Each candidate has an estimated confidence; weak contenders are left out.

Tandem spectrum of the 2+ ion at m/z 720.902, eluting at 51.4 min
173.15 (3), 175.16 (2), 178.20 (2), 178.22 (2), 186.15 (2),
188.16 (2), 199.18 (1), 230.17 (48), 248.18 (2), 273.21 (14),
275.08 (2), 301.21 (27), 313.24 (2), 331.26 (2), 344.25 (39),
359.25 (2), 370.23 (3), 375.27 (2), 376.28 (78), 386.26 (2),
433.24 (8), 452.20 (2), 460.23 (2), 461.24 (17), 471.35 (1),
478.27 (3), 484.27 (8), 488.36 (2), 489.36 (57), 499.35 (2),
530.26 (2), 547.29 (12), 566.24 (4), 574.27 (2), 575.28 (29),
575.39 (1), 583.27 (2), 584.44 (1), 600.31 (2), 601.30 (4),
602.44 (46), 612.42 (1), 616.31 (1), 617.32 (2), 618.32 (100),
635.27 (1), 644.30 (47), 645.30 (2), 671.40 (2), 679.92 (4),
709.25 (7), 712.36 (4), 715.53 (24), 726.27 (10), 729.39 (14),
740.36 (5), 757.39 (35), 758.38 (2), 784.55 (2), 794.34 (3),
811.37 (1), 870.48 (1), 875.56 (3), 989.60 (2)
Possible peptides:
* [TMT6plex]-AC[Trioxidation]NC[Carbamidomethyl]LLLK[TMT6plex] (0.90)
Bonds covered: 7 of 7; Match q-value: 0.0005; Observed mass: 1439.789 Da; Order not fixed by the main ion series: none
Interpreted peaks: 230.17 (cleaved tag), 273.21 (a_1), 301.21 (b_1), 359.25 (y_1-NH3), 376.28 (y_1), 452.20 (b_2), 471.35 (y_2-H2O), 489.36 (y_2), 566.24 (b_3), 584.44 (y_3-H2O), 602.44 (y_3), 709.25 (b_4-NH3), 715.53 (y_4), 726.27 (b_4), 875.56 (y_5), 989.60 (y_6)

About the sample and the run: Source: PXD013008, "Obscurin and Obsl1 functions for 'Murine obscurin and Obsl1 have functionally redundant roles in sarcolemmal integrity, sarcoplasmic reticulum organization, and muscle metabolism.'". Taxon: Mus musculus. Recorded for this sample: run type: fraction series; material: tibialis anterior muscle. Digested with trypsin. Fragment spectra were generated by HCD and measured on LTQ Orbitrap Elite.